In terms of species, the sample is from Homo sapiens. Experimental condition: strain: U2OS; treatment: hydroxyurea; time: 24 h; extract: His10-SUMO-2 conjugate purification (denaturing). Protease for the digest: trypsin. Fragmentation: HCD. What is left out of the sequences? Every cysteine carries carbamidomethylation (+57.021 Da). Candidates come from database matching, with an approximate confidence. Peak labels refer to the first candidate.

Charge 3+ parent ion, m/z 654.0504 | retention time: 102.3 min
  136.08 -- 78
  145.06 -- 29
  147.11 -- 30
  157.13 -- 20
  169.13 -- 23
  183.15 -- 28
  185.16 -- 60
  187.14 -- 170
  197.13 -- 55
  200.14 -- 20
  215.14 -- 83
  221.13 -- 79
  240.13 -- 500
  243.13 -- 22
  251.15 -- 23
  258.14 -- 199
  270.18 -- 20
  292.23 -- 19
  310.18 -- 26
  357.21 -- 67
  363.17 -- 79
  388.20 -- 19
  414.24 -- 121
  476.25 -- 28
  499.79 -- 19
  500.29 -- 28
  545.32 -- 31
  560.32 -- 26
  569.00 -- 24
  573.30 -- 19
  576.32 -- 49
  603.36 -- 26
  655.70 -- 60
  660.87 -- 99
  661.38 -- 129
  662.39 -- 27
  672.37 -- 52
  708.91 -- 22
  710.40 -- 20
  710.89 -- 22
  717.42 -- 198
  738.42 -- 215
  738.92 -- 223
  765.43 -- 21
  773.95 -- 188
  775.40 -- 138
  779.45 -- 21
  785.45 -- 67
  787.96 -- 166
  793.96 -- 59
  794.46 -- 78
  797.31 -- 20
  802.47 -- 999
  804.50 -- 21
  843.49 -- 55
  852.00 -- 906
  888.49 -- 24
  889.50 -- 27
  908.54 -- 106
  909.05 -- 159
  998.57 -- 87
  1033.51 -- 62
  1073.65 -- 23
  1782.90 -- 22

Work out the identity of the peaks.
147.11	y1 +K
545.32	y4 +NQR
775.40	y6 +TE
388.20	y6^2
888.49	y7 +L
660.87	y10^2 +YRL
717.42	y11^2 +L
773.95	y12^2 +L
802.47	y13^2 +G
852.00	y14^2 +V
908.54	y15^2 +I
145.06	b1 +[+43.0058]-T
258.14	b2 +I
357.21	b3 +V
414.24	b4 +G
765.43	b13^2
708.91	y11-NH3^2
793.96	y13-NH3^2
843.49	y14-NH3^2
240.13	b2-H2O
785.45	b7-H2O
187.14	internal LT-CO
197.13	internal LT-H2O
215.14	internal LT
270.18	internal IVG
136.08	immonium Y
661.38	y10^2 M+1
794.46	y13-NH3^2 M+1
889.50	y7 M+1
909.05	y15^2 M+1

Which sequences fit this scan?
[+43.0058]-TIVGLLYRLLTENQRK (high, 99%)

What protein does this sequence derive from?
Probable helicase senataxin (SETX, Q7Z333), residues 1972 to 1987.